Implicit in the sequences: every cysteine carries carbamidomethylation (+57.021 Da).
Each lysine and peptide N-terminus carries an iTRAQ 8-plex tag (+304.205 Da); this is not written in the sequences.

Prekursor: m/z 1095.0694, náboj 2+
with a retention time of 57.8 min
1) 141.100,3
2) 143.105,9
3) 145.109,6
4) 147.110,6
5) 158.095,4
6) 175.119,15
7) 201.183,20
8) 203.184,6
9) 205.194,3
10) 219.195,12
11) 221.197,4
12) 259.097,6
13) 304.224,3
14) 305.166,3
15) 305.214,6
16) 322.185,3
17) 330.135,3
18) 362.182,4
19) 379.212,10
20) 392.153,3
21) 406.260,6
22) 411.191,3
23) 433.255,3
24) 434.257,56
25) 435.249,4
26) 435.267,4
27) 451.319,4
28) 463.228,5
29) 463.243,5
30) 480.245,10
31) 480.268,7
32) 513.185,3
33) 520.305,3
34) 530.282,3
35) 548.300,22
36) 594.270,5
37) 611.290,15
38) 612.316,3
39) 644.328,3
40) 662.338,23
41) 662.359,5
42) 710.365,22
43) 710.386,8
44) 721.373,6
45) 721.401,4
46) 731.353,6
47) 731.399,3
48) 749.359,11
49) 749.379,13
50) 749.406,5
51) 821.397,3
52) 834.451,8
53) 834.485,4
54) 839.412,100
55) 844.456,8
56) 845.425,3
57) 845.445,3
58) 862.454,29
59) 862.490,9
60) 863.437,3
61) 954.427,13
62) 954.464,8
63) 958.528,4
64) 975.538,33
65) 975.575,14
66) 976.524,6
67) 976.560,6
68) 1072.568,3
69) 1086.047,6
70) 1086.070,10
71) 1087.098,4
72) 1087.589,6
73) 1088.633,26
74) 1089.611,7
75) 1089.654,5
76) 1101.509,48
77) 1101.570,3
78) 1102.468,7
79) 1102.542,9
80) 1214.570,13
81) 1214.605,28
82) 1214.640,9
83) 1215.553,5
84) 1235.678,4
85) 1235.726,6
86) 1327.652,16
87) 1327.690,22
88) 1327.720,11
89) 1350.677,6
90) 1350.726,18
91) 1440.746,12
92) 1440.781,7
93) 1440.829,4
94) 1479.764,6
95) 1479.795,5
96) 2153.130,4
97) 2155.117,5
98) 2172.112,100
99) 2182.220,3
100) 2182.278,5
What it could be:
#1 ENNSLLIFDEVMTGFR, 99%
PTMs: only the fixed ones
Formula: C90[13C]7H153N24[15N]O30S
Calculated monoisotopic mass: 2188.1141 Da
Matched intensity: 54%
Cleavages seen: 14 of 15
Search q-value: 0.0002
Measured neutral mass: 2188.124 Da
Stretches of unproven order: M12-T13
Annotation: y1-17 158.095, y1 175.119, y2-17 305.166, whole tag 305.214, y2 322.185, y3-17 362.182, y3 379.212, a1 406.260, b1 434.257, y4-17 463.228, a2 520.305, b2-18 530.282, b2 548.300, y5-17 594.270, y5 611.290, b3-18 644.328, b3 662.338, y6 710.365, b4-18 731.353, b4 749.379, y7-18 821.397, y7 839.412, b5-18 844.456, b5-17 845.425, b5 862.454, y8 954.427, b6-17 958.528, b6 975.538, precursor-18^2 1086.070, b7 1088.633, y9 1101.509, y10 1214.570, b8 1235.678, y11 1327.690, b9 1350.726, y12 1440.746, b10 1479.764

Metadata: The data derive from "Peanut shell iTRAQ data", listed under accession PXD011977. The material is from Arachis hypogaea. Proteins were proteolysed with trypsin. Instrument: TripleTOF 5600.